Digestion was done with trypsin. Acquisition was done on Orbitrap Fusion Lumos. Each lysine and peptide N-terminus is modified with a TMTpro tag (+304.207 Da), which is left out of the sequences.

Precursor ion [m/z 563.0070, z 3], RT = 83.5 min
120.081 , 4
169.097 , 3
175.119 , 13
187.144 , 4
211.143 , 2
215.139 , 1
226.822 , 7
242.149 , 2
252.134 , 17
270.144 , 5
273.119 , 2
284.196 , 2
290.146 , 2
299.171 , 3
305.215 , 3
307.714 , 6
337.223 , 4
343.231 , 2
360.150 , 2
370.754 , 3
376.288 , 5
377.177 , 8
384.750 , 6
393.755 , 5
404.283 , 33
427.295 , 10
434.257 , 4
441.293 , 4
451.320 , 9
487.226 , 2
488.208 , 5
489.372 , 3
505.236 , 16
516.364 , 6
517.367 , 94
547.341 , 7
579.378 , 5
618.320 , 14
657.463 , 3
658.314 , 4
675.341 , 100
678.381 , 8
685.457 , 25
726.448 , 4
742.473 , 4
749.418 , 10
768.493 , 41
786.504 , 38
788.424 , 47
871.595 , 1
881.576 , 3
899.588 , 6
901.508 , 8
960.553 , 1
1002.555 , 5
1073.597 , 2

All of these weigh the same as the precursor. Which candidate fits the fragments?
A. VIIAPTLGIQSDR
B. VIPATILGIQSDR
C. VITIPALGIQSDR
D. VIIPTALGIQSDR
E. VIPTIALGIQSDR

Pick B, VIPATILGIQSDR.

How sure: 0.99
Peak labels: y6 = 675.34; b2 = 517.37; y7 = 788.42; b5-H2O = 768.49; b5 = 786.50; b1 = 404.28; b4 = 685.46; int(PAT-H2O) = 252.13; y4 = 505.24; y5 = 618.32; y1 = 175.12; y3 = 377.18; y8 = 901.51; b6 = 899.59; y9 = 1002.56; int(PAT) = 270.14; y4-NH3 = 488.21; a1 = 376.29; y6-NH3 = 658.31; int(TI-CO) = 187.14; whole tag = 305.22; b6-H2O = 881.58; a4 = 657.46; a2 = 489.37; int(GIQ) = 299.17; int(PA) = 169.10; y3-NH3 = 360.15; y4-H2O = 487.23; int(IQ) = 242.15; int(IP) = 211.14; y2 = 290.15; y10 = 1073.60; y2-NH3 = 273.12; int(ILG) = 284.20; int(TI) = 215.14; a6 = 871.60